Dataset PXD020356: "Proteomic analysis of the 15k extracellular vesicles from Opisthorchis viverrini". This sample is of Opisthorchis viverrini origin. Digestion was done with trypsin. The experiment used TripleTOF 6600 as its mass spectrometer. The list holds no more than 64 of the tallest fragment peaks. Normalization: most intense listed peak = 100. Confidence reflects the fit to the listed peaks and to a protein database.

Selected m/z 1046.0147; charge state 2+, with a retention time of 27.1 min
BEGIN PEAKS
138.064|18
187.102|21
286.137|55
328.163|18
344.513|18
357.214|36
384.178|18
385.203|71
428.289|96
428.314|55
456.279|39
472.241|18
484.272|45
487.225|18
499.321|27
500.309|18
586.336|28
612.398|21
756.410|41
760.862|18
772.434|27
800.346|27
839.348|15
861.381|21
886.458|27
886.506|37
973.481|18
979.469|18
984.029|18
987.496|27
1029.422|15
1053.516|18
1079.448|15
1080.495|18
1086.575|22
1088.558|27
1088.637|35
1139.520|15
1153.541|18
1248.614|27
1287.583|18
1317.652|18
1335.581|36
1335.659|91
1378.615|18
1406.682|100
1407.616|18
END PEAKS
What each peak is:
428.289: y4
499.321: y5
612.398: y6
772.434: y7
1088.558: y10
1248.614: y11
1335.659: y12
1406.682: y13
760.862: y14^2
286.137: b3
385.203: b4
484.272: b5
1317.652: y12-H2O
456.279: a5
Ranked matches:
* GLDVVSNASC[+57.0215]TTNC[+57.0215]LAPLAK	99%
Calculated monoisotopic mass: 2090.0136 Da
Precursor mass error: +0.6 ppm
Bonds covered: 12 of 19
Organism: Opisthorchis viverrini
Order not shown by the fragments: G1-D3, T11-N13, P17-K20